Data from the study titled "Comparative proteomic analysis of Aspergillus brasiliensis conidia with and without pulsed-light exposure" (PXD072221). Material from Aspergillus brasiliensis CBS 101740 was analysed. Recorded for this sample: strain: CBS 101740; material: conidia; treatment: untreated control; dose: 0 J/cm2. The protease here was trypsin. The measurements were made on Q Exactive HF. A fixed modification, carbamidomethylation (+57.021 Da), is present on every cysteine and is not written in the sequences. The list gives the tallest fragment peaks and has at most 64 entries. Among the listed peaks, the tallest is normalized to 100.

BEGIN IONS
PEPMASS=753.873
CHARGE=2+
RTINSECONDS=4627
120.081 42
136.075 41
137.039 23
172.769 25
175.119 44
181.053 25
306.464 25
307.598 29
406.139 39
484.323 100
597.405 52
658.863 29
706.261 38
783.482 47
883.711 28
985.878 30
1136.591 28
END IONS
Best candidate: EFM[Oxidation]DNAWLPIVR
P(correct): 90%
Modified residues: oxidation on M3; Molecular formula: C69H103N17O19S; Theoretical neutral mass: 1505.7337 Da; Matched intensity: 56%; Protein match: SnoaL-like domain-containing protein (ASPBRDRAFT_661978, A0A1L9U6G6); Location: 53-64; Neutral mass: 1505.731 Da
Ion assignments: 175.119 [y1+] | 484.323 [y4+] | 597.405 [y5+] | 783.482 [y6+] | 406.139 [b3-H2O+] | 706.261 [b6-H2O+] | 120.081 [immonium F]